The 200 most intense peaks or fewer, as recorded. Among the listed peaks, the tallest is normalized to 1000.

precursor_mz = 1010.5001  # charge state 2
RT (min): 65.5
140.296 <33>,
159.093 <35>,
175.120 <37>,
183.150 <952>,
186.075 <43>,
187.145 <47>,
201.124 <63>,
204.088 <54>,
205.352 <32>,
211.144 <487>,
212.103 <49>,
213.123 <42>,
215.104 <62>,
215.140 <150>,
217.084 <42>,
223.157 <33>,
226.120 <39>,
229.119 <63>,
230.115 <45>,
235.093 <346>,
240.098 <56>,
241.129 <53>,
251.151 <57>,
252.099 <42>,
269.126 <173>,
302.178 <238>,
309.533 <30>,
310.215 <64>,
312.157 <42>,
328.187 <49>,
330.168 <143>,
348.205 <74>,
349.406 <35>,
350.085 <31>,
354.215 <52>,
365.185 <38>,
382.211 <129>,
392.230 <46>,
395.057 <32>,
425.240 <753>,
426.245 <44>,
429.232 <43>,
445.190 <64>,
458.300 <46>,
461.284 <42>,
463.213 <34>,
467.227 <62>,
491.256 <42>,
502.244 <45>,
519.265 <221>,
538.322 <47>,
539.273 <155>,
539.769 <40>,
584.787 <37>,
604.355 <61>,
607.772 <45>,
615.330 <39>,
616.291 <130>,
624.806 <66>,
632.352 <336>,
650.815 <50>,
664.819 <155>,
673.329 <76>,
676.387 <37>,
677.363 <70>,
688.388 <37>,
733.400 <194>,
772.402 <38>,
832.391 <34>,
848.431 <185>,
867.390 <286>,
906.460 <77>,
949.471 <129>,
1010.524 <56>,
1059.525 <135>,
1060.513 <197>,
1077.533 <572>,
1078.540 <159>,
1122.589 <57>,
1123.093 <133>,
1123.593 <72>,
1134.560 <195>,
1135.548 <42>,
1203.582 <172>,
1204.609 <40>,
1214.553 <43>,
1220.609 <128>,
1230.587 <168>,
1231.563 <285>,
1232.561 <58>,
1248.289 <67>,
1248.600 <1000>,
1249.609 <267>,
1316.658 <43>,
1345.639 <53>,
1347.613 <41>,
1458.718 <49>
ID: GNPIHLTDTQGNPIVDLTD
How sure: very strong
Molecular formula: C86H138N24O32
Mass error: -2.6 ppm
Intensity explained: 80%
Cleavages seen: 14 of 18
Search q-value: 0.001
Precursor neutral mass: 2018.986 Da
Assignments:
- int(PI-CO), 183.150
- int(LT-CO), 187.145
- int(DL-CO), 201.124
- int(PI), 211.144
- int(NP), 212.103
- int(VD), 215.104
- int(LT), 215.140
- y2-H2O, 217.084
- int(IH-CO), 223.157
- int(DL), 229.119
- int(TQ), 230.115
- y2, 235.093
- a3, 241.129
- int(IH), 251.151
- b3-NH3, 252.099
- b3, 269.126
- int(PIV), 310.215
- int(IVD), 328.187
- y3-H2O, 330.168
- int(PIH), 348.205
- a4, 354.215
- b4-NH3, 365.185
- b4, 382.211
- int(PIVD), 425.240
- int(PIVD) isotope, 426.245
- int(VDLT), 429.232
- y4-H2O, 445.190
- int(PIHL), 461.284
- y4, 463.213
- int(HLTD), 467.227
- b5-NH3, 502.244
- b5, 519.265
- int(PIVDL), 538.322
- b10++, 539.273
- a6, 604.355
- b6-NH3, 615.330
- b12-NH3++, 616.291
- b12++, 624.806
- b6, 632.352
- b13-NH3++, 664.819
- b13++, 673.329
- int(PIHLTD), 677.363
- b7, 733.400
- y7, 772.402
- b8, 848.431
- b9, 949.471
- b10-H2O, 1059.525
- b10-NH3, 1060.513
- b10, 1077.533
- b10 isotope, 1078.540
- b11, 1134.560
- a12, 1220.609
- b12-H2O, 1230.587
- b12-NH3, 1231.563
- b12-NH3 isotope, 1232.561
- b12, 1248.600
- b12 isotope, 1249.609
- b13, 1345.639
- b14, 1458.718

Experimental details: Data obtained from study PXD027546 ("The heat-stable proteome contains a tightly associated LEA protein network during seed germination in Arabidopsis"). Source organism: Arabidopsis thaliana. Digestion enzyme: trypsin. The mass spectrometer used was Q Exactive HF, with HCD as the fragmentation method.